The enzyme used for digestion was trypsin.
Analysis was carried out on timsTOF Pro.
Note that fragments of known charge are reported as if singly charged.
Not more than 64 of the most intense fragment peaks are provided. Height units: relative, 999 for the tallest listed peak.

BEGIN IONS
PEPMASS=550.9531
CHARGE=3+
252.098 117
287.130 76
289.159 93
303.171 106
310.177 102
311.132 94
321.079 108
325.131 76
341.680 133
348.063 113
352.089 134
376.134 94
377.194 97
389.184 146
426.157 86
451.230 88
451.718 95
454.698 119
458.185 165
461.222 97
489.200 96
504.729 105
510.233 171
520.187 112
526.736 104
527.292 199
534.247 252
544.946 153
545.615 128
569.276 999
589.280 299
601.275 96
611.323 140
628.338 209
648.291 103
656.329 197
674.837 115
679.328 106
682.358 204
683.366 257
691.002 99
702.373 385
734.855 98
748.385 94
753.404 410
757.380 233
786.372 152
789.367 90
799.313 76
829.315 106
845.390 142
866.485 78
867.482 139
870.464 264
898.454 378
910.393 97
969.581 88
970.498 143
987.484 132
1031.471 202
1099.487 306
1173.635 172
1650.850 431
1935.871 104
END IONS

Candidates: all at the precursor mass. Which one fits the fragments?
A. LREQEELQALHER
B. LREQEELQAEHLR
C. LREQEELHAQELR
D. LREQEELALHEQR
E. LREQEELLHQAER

Option: D; peptide: LREQEELALHEQR. For the b and y ions, the match counts are 5 for A, 5 for B, 5 for C, 9 for D and 5 for E.

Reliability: 0.99
Fragment ions:
mz,ion
569.276,y4
1650.850,precursor
753.404,y6
898.454,b7
870.464,a7
628.338,a5
682.358,y5
527.292,b4
656.329,b5
544.946,precursor-H2O+++
341.680,y5++
674.837,b11++
303.171,y2
461.222,y11+++
377.194,y6++
866.485,y7